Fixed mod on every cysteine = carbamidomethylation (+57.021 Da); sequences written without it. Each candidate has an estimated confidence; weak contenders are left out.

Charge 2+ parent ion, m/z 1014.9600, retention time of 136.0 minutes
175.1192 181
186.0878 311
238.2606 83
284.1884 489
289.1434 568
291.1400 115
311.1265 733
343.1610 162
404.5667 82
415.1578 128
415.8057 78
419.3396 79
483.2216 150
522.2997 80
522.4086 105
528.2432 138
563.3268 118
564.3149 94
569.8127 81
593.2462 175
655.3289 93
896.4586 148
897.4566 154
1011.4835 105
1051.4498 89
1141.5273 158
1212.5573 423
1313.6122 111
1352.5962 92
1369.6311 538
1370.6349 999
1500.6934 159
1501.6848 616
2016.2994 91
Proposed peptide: GQNDLMGTAEDFADQ[Deamidated]FLR
How sure: fairly high
Competing matches: none found
Precursor mass error: +7.9 ppm
Taxon: Homo sapiens
Annotation:
175.1192 181 y1
186.0878 311 b2
238.2606 83 ?
284.1884 489 ?
289.1434 568 ?
291.1400 115 ?
311.1265 733 ?
343.1610 162 int. NDL
404.5667 82 ?
415.1578 128 b4
415.8057 78 ?
419.3396 79 ?
483.2216 150 ?
522.2997 80 ?
522.4086 105 ?
528.2432 138 b5
563.3268 118 ?
564.3149 94 y4
569.8127 81 ?
593.2462 175 ?
655.3289 93 ?
896.4586 148 ?
897.4566 154 y7
1011.4835 105 ?
1051.4498 89 ?
1141.5273 158 y9
1212.5573 423 y10
1313.6122 111 y11
1352.5962 92 y12-H2O
1369.6311 538 ?
1370.6349 999 y12
1500.6934 159 ?
1501.6848 616 y13
2016.2994 91 ?

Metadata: Biological source: Homo sapiens. Experimental condition: material: cord blood-derived erythroid cells; fraction: SCX fraction 2; method: Q Exactive, label-free. The enzyme used for digestion was trypsin. Fragmentation was done with HCD.